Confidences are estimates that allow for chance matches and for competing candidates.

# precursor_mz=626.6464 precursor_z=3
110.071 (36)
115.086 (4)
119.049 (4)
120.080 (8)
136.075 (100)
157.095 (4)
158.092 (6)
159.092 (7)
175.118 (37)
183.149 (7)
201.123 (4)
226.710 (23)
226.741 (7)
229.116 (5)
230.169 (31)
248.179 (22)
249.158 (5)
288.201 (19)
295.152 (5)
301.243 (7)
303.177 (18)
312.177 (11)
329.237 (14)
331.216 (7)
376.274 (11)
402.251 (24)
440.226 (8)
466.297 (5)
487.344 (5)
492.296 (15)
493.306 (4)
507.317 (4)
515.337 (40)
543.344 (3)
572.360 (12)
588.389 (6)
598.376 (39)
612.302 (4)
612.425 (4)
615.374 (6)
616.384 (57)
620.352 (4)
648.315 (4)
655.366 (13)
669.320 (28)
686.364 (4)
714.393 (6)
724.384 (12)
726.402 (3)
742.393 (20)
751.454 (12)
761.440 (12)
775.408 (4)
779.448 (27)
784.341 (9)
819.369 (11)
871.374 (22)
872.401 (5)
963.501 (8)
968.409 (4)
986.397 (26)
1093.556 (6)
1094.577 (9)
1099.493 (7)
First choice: [TMT6plex]-TALTYIDSDGNWHR
P(correct): 0.99
Modified residues: a TMT 6/10/11-plex tag on the N-terminus
Formula: C80[13C]4H125N22[15N]O26
Calculated mass: 1876.9271 Da
Error: -5.2 ppm
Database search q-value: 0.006
Precursor neutral mass: 1876.917 Da
Order not shown by the fragments: N11-W12
What each peak is:
  110.07 imm H
  136.08 imm Y
  158.09 y1-NH3+
  159.09 imm W
  175.12 y1+
  201.12 internal-ID-CO
  229.12 internal-ID
  230.17 whole tag
  295.15 y2-NH3+
  312.18 y2+
  331.22 b1+
  402.25 b2+
  487.34 a3+
  515.34 b3+
  588.39 a4+
  598.38 b4-H2O+
  612.30 y4+
  616.38 b4+
  669.32 y5+
  751.45 a5+
  761.44 b5-H2O+
  779.45 b5+
  784.34 y6+
  871.37 y7+
  968.41 y8-H2O+
  986.40 y8+
  1094.58 b8+
  1099.49 y9+

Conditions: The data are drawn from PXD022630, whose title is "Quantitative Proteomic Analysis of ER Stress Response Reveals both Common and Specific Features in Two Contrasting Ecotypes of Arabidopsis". The sample was taken from Arabidopsis thaliana. The protein sample was treated with trypsin for digestion. The fragmentation method was HCD, and the measurements were made on Q Exactive.